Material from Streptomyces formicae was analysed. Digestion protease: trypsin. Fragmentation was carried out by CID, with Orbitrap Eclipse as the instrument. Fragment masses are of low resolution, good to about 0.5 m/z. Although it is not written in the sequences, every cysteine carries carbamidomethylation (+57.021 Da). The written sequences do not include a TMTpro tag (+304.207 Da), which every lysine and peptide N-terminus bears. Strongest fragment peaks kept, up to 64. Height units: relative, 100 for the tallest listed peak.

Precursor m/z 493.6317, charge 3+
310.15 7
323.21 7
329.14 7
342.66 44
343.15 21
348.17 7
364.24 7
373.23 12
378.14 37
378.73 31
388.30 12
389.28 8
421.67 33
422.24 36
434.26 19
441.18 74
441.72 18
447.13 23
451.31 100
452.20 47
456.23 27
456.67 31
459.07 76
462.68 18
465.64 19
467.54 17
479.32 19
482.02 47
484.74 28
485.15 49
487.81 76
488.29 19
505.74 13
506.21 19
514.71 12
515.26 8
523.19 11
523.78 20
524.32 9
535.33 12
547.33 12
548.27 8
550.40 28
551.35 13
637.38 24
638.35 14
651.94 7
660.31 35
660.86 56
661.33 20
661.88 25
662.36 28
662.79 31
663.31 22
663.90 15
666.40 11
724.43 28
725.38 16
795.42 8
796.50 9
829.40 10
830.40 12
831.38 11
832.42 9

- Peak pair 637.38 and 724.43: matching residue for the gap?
  The spacing comes out at 87.05. That corresponds to serine (S), residue mass 87.03.

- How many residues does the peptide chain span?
  The peptide has 8 residues.

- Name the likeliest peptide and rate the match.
  1) EIHASSVK [very strong]

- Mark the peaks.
  b3++ (342.66), b4++ (378.14), b5++ (421.67), b1 (434.26), y1 (451.31), parent-H2O+++ (487.81), b2 (547.33), y2 (550.40), y2 iso1 (551.35), y3 (637.38), b3-H2O (666.40), y4 (724.43), y4 iso1 (725.38), y5 (795.42)

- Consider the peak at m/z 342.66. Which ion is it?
  The peak at m/z 342.66 is b3++: the first 3 residues (EIH), charge 2+.